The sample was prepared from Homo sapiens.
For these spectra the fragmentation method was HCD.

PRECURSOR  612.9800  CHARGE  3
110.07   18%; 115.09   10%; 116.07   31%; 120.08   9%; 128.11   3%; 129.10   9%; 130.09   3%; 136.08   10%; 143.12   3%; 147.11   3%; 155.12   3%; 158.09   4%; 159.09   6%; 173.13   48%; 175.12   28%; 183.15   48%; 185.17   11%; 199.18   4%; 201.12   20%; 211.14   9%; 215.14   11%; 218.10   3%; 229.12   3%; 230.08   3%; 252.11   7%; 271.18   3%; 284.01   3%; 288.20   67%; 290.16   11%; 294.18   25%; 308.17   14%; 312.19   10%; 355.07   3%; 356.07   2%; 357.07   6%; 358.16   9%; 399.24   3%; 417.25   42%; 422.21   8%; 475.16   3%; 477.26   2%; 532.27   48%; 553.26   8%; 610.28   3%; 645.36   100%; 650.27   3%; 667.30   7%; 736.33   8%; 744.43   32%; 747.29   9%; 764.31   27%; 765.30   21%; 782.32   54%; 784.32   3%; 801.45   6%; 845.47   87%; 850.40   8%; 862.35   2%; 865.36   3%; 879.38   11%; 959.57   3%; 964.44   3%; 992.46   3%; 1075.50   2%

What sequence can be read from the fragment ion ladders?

The uncharged mass of the precursor at m/z 612.9800 (3+) is 1835.918 Da.

For the y series, read from the C-terminus and start from water plus a proton (19.018):
y1 175.12: +156.10 = R
y2 288.20: +113.08 = L/I
y3 417.25: +129.05 = E
y4 532.27: +115.02 = D
y5 645.36: +113.09 = L/I
y6 744.43: +99.07 = V
y7 845.47: +101.04 = T
From: last y ion; to: whole peptide (MH+); difference: 991.46 = a gap, not read here

b ladder as read from the N-terminus, with a proton (1.007) as the base:
b(n) 308.17: +307.16 = a gap, not read here
b(n) 422.21: +114.04 = N
b(n) 553.26: +131.05 = M
b(n) 610.28: +57.02 = G
b(n) 667.30: +57.02 = G
b(n) 782.32: +115.02 = D
b(n) 879.38: +97.06 = P
b(n) 992.46: +113.08 = L/I

Partial sequence: [307.16 Da]NMGGDPLTVLDELR. Mass does not tell L from I, so L stands for either.

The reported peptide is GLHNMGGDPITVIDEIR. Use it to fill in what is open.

GLH accounts for the 307.16 gap (calc. 307.164).
The whole peptide comes to 1835.920 Da, against 1835.918 measured.

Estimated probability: 0.99
Peaks accounted for:
- imm. H, 110.07
- a2, 143.12
- y1-NH3, 158.09
- internal TV-CO, 173.13
- y1, 175.12
- internal PI-CO, 183.15
- internal TV, 201.12
- internal PI, 211.14
- internal IT, 215.14
- internal ID, 229.12
- internal GGD, 230.08
- internal HN, 252.11
- y2-NH3, 271.18
- y2, 288.20
- b3-H2O, 290.16
- internal PIT-H2O, 294.18
- b3, 308.17
- internal PIT, 312.19
- internal IDE, 358.16
- y3-H2O, 399.24
- y3, 417.25
- b4, 422.21
- y4, 532.27
- b5, 553.26
- b6, 610.28
- y5, 645.36
- b7-NH3, 650.27
- b7, 667.30
- y6, 744.43
- b8-H2O, 764.31
- b8-NH3, 765.30
- b8, 782.32
- y7, 845.47
- b9-NH3, 862.35
- b9, 879.38
- b10, 992.46
- b11-H2O, 1075.50